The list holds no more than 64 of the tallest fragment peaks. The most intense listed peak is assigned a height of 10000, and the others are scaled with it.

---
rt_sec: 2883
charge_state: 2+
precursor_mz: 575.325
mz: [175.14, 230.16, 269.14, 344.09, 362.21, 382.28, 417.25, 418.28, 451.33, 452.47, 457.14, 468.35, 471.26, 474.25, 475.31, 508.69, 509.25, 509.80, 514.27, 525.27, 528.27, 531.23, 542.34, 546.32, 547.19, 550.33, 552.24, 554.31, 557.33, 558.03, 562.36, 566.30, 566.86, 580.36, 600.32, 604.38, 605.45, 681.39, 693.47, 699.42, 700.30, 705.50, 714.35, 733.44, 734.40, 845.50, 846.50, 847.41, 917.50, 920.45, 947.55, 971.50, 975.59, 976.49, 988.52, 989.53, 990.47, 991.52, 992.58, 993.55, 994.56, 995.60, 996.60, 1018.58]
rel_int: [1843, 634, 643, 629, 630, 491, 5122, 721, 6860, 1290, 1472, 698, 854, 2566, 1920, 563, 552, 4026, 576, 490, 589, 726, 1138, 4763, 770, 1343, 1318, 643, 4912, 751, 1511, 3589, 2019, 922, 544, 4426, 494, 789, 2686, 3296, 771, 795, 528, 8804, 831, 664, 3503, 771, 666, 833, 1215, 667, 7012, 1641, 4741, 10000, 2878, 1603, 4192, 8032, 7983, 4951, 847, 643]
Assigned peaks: 175.14: y1 +R, 417.25: y3 +LE, 546.32: y4 +E, 362.21: b1 +[TMTpro]-G, 475.31: b2 +L, 604.38: b3 +E, 733.44: b4 +E, 846.50: b5 +L, 975.59: b6 +E, 528.27: y4-H2O, 705.50: a4, 947.55: a6, 566.30: p-H2O^2, 418.28: y3 iso1, 547.19: y4 iso1, 605.45: b3 iso1, 734.40: b4 iso1, 847.41: b5 iso1, 976.49: b6 iso1
Best candidate: [TMTpro]-GLEELER
Probability: 0.95
Modifications: a TMTpro tag on the N-terminus
Chemical formula: C43[13C]7H85N11[15N]2O17
Monoisotopic mass: 1148.6362 Da
Share of listed intensity explained: 34%
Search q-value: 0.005
Protein: Serpin B12 (SERPINB12, Q96P63)
Protein positions: 268-274
Measured neutral mass: 1148.635 Da
Order taken from the database: none

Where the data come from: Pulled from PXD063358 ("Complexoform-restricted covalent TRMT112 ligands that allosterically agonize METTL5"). Organism: Homo sapiens. Digestion: trypsin. Precursors were fragmented using CID. Low-resolution MS/MS; allow 0.5 m/z on fragment masses.